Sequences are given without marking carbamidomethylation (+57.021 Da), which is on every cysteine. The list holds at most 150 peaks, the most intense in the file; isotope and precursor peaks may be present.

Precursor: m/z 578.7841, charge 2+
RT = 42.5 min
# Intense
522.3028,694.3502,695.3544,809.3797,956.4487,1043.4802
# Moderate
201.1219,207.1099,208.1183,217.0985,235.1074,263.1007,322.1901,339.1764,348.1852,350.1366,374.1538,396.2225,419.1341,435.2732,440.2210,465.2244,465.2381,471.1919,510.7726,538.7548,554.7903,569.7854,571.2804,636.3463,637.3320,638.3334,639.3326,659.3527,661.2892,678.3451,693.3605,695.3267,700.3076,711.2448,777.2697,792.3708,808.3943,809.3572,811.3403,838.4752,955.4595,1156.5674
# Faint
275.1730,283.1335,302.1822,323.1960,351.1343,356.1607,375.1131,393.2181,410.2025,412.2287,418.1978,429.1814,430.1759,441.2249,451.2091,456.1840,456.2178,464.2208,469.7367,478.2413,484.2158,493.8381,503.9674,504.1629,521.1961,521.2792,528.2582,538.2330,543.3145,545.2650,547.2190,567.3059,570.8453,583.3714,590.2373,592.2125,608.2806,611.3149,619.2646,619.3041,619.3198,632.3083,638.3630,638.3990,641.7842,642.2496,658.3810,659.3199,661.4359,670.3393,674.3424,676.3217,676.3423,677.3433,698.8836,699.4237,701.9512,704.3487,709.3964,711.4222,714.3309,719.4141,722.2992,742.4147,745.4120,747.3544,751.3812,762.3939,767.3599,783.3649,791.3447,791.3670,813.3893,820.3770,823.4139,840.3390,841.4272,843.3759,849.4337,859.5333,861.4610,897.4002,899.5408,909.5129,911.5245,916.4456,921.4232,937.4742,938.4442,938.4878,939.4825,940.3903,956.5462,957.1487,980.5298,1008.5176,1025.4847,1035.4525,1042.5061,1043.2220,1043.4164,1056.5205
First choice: LSFDGN(deam)SLFR (confidence 98%)
Modified residues: deamidation on N6
Formula: C52H77N13O17
Theoretical neutral mass: 1155.5560 Da
Mass error: -2.1 ppm
From protein: Succinate--CoA ligase [ADP-forming] subunit beta (sucC, B8GYZ1)
Taxon: Caulobacter vibrioides
Order taken from the database: F9-R10
Peak identities:
ion	m/z
y2	322.1901
y3	435.2732
y4	522.3028
y5	637.3320
y6	694.3502
y7	809.3797
y8	956.4487
y9	1043.4802
b2	201.1219
b7	722.2992
y5-H2O	619.3198
y6-H2O	676.3423
y7-H2O	791.3670
y8-H2O	938.4442
precursor-H2O^2+	569.7854
precursor	1156.5674
internal SF-H2O	217.0985
internal SF	235.1074
internal FD	263.1007
internal SFD	350.1366
internal DGN(deam)S	375.1131
y2 iso1	323.1960
y5 iso1	638.3334
y5 iso2	639.3326
y6 iso1	695.3544

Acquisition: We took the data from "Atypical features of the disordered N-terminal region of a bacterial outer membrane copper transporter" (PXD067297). Species sampled: Caulobacter vibrioides NA1000. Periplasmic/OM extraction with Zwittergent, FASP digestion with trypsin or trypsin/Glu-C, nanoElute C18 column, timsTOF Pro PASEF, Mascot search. Conditions of this sample: strain: NA1000; medium: PYE. Protease for the digest: trypsin. Instrument of acquisition: timsTOF Pro.